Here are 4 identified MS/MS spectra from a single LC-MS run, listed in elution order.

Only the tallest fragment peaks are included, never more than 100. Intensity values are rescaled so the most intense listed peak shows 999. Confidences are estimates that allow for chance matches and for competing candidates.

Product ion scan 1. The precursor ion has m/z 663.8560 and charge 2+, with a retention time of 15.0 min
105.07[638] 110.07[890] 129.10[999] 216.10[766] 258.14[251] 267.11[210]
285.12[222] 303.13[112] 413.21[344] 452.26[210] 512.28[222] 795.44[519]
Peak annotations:
  413.21 y3 +HEK
  512.28 y4 +V
  795.44 y7 +PSV
  216.10 b2 +SQ
  303.13 b3 +S
  129.10 y1-18
  258.14 y2-18
  285.12 b3-18
  267.11 internal HE
  110.07 Imm-H
Possible sequences: {"SQSTKPSVVHEK": "good, 90%"}
Matched intensity: 84%

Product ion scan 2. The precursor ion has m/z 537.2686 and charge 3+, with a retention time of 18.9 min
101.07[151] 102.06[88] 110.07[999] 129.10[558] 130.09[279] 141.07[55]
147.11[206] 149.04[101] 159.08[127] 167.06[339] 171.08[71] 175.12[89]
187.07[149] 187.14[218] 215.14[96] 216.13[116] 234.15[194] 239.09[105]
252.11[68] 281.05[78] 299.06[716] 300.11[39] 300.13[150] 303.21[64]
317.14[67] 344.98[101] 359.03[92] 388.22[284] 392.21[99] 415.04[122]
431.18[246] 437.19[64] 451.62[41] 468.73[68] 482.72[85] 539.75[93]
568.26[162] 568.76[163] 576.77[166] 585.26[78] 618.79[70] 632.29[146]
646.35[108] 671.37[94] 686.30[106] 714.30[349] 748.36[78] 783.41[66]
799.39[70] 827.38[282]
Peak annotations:
  147.11 y1 +K
  234.15 y2 +S
  646.35 y6
  783.41 y7 +H
  392.21 y7^2
  317.14 b2 +C[Carbamidomethyl]R
  431.18 b3 +N
  585.26 b5 +PG
  714.30 b6 +E
  827.38 b7 +L
  482.72 b8^2 +H
  539.75 b9^2 +N
  568.26 b10^2 +G
  632.29 b11^2 +Q
  129.10 y1-18
  130.09 y1-17
  216.13 y2-18
  300.11 b2-17
  686.30 a6
  799.39 a7
  159.08 internal GE-28
  187.07 internal GE
  252.11 internal HN
  300.13 internal NGQ
  437.19 internal HNGQ
  101.07 Imm-Q
  102.06 Imm-E
  110.07 Imm-H
  568.76 b10^2 M+1
Possible sequences: {"C[Carbamidomethyl]RNPGELHNGQISK": "firm, 99%"}
Matched intensity: 64%

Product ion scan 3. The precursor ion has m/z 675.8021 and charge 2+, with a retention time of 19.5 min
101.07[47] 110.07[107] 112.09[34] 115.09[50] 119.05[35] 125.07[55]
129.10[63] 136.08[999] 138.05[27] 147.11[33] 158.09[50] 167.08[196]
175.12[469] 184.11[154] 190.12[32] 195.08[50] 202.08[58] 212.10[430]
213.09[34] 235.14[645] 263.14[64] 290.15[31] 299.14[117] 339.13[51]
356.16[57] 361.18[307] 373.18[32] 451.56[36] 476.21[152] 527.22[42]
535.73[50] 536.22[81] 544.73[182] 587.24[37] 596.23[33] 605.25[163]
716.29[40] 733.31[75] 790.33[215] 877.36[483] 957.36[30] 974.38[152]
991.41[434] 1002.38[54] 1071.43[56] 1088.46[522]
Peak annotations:
  175.12 y1 +R
  290.15 y2 +D
  361.18 y3 +A
  476.21 y4 +D
  605.25 y5 +E
  733.31 y6 +Q
  790.33 y7 +G
  877.36 y8 +S
  991.41 y9 +N
  1088.46 y10 +P
  544.73 y10^2
  263.14 b2 +YV
  158.09 y1-17
  587.24 y5-18
  716.29 y6-17
  974.38 y9-17
  1071.43 y10-17
  535.73 y10-18^2
  536.22 y10-17^2
  235.14 a2
  184.11 internal PN-28
  202.08 internal NS
  212.10 internal PN
  299.14 internal PNS
  356.16 internal PNSG
  101.07 Imm-Q
  112.09 Imm-R-17
  136.08 Imm-Y
Possible sequences: {"YVPNSGQEDADR": "firm, 99%"}
Matched intensity: 86%

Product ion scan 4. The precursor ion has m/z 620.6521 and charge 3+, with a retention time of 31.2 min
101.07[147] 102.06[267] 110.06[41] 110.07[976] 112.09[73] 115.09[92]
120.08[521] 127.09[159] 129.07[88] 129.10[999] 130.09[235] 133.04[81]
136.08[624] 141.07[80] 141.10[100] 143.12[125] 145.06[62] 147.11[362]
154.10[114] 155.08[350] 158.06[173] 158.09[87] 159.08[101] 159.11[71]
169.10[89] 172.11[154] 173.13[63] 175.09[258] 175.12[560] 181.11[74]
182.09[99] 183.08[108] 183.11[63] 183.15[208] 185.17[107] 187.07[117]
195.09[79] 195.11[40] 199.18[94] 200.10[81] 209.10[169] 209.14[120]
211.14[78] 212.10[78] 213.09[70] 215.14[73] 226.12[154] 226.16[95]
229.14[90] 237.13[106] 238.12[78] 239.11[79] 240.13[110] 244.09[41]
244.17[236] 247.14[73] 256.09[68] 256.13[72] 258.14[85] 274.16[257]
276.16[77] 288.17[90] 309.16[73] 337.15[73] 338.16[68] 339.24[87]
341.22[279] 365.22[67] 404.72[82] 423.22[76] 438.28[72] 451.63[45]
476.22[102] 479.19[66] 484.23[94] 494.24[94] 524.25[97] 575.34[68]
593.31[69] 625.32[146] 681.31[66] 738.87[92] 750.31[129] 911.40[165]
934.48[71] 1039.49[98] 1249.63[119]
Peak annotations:
  147.11 y1 +K
  276.16 y2 +E
  423.22 y3 +F
  681.31 y5 +EE
  911.40 y7 +TE
  1039.49 y8 +K
  1249.63 y10 +PL
  625.32 y10^2
  200.10 b2 +QA
  129.10 y1-18
  130.09 y1-17
  258.14 y2-18
  182.09 b2-18
  183.08 b2-17
  239.11 b3-18
  337.15 b4-17
  494.24 b6-18
  593.31 b7-18
  101.07 a1
  172.11 a2
  226.12 internal AGP
  238.12 internal PAS-18
  256.13 internal PAS
  339.24 internal PLK
  102.06 Imm-E
  120.08 Imm-F
Possible sequences: {"QAGPASVPLKTEEEFEK": "firm, 99%"}
Matched intensity: 35%

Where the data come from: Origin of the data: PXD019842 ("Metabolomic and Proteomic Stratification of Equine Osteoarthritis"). Sample from Equus caballus. Recorded for this sample: material: synovial fluid; extract: native (no depletion). The protease used was trypsin. Recorded on Q Exactive.